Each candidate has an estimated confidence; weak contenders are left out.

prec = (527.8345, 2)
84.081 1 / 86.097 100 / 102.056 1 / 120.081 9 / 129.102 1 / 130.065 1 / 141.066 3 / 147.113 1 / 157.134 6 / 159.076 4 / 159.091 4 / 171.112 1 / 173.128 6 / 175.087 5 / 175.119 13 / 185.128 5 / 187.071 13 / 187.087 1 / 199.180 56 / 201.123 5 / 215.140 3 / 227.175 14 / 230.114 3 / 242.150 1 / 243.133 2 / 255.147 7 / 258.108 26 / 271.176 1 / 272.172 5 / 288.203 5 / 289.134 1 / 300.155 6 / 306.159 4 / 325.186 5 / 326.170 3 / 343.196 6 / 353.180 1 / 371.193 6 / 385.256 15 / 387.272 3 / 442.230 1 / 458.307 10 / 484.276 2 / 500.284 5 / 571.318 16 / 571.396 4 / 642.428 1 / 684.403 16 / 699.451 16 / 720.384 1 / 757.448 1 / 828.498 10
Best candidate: LIEGAIAVLR
Match confidence: firm, 99%
Modified residues: none
Elemental formula: C48H87N13O13
Calculated monoisotopic mass: 1053.6546 Da
Intensity explained: 70%
Cleavages seen: 8 of 9
Annotated peaks: 175.119: y(1)+ | 288.203: y(2)+ | 387.272: y(3)+ | 458.307: y(4)+ | 571.396: y(5)+ | 642.428: y(6)+ | 699.451: y(7)+ | 828.498: y(8)+ | 227.175: b(2)+ | 484.276: b(5)+ | 271.176: y(2)-NH3+ | 199.180: a(2)+ | 157.134: int(AI-CO) | 159.076: int(EG-CO) | 171.112: int(AV) | 185.128: int(AI) | 187.071: int(EG) | 215.140: int(IE-CO) | 242.150: int(GAI) | 243.133: int(IE) | 258.108: int(EGA) | 300.155: int(IEG) | 371.193: int(IEGA) | 86.097: immonium L/I | 102.056: immonium E

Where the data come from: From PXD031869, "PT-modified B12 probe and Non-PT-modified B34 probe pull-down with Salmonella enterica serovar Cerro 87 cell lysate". Source species: Salmonella enterica subsp. enterica serovar Cerro. Streptavidin bead pull-down with biotinylated DNA probes, SDS-PAGE, in-gel trypsin digestion, Strata X desalting, nano-LC C18 (44 min gradient), Q Exactive HCD MS/MS, Mascot search. Sample details: strain: Cerro 87; material: cell lysate pull-down; medium: LB; treatment: PT-modified DNA probe B12 pull-down. Digested with trypsin. Recorded on Q Exactive.